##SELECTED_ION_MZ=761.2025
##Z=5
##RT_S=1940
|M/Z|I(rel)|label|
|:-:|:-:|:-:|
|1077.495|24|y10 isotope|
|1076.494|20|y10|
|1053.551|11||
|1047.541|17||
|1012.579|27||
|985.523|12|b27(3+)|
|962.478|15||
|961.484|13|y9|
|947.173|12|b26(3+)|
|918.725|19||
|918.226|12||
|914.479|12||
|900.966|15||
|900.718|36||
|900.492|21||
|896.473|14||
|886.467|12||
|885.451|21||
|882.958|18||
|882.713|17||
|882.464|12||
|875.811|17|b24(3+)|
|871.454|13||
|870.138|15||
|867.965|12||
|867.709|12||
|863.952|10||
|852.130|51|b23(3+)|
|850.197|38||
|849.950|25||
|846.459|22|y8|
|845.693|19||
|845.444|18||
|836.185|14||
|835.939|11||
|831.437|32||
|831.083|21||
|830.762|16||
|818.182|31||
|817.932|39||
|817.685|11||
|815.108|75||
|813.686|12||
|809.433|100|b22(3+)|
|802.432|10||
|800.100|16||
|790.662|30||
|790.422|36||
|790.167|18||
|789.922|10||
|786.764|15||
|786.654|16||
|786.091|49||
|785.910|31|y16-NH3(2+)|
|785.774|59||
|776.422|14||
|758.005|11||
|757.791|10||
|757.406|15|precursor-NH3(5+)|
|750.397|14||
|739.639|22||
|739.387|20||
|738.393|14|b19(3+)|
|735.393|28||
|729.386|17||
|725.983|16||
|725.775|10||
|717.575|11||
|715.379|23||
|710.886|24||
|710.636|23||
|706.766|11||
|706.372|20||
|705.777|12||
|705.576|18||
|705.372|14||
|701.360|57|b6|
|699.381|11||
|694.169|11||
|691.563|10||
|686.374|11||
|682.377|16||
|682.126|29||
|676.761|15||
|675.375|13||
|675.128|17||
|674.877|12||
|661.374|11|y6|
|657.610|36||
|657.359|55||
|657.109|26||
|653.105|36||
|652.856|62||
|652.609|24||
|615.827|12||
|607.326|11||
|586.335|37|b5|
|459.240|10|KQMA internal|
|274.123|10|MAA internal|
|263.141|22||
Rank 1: RVKSDDLERKLETARQESAAAAKAVDDANKQMAAL selected as M+2 (85%) / anything else (15%)
PTMs: none | Elemental formula: C157H271N51O56S | Cleavages seen: 10 of 34 | Protein: OmpA-like domain-containing protein (NITMOv2_2507, A0A0K2GD97) | Precursor neutral mass: 3800.976 Da (M+2 peak)

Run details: The sample analysed here came from Nitrospira moscoviensis. Sample details: strain: M-1; genome: NZ_CP011801.1; material: cells; medium: NOB mineral salts medium with nitrite; setting: membrane bioreactor, steady state; extract: membrane protein fraction (DDM solubilised). The proteins were cleaved with chymotrypsin. Acquisition instrument: Q Exactive.